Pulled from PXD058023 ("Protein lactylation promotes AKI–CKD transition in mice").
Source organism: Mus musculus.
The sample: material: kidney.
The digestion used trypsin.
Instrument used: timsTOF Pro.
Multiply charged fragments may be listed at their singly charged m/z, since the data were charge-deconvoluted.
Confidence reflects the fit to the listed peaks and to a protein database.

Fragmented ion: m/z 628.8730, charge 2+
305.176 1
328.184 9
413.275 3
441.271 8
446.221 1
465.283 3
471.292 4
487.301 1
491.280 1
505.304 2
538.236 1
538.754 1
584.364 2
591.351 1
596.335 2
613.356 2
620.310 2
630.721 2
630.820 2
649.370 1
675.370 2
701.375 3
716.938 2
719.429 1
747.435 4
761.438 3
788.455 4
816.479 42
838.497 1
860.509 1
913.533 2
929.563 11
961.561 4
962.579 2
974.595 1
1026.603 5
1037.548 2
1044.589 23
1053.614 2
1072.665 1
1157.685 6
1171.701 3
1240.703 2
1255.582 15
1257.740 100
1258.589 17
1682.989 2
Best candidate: VLDLPK(hib)TVTGK
P(correct): 90%
Mods: hydroxyisobutyrylation on K6
Theoretical neutral mass: 1255.7388 Da
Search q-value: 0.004
Species: Mus musculus
Peptide ends: one end was not made by the enzyme
Marked peaks:
305.176 1 y3
328.184 9 b3
413.275 3 a4
441.271 8 b4
446.221 1 ?
465.283 3 y8²⁺
471.292 4 ?
487.301 1 ?
491.280 1 ?
505.304 2 y5
538.236 1 ?
538.754 1 ?
584.364 2 ?
591.351 1 ?
596.335 2 ?
613.356 2 internal-PK(hib)TVT
620.310 2 ?
630.721 2 ?
630.820 2 ?
649.370 1 ?
675.370 2 ?
701.375 3 ?
716.938 2 ?
719.429 1 y6
747.435 4 ?
761.438 3 ?
788.455 4 ?
816.479 42 y7
838.497 1 ?
860.509 1 ?
913.533 2 ?
929.563 11 y8
961.561 4 ?
962.579 2 ?
974.595 1 ?
1026.603 5 ?
1037.548 2 ?
1044.589 23 y9
1053.614 2 b9
1072.665 1 ?
1157.685 6 y10
1171.701 3 ?
1240.703 2 ?
1255.582 15 ?
1257.740 100 ?
1258.589 17 ?
1682.989 2 ?